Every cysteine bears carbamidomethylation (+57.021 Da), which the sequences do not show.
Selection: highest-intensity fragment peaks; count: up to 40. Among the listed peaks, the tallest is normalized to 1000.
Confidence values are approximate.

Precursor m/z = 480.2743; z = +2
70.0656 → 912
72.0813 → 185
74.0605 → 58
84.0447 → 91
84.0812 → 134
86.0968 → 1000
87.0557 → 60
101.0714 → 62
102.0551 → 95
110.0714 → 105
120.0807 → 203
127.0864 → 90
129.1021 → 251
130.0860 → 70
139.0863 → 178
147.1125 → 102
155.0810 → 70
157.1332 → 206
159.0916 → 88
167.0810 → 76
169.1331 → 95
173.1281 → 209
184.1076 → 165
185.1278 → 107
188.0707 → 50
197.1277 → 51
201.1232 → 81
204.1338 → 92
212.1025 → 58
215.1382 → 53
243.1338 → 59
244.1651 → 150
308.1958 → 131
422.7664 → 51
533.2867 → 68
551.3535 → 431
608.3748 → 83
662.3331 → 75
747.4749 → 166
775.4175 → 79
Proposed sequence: no confident match

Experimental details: Sample from Mus musculus. enzyme=trypsin. Mass spectrometer: Q Exactive Plus. Fragmentation method: HCD.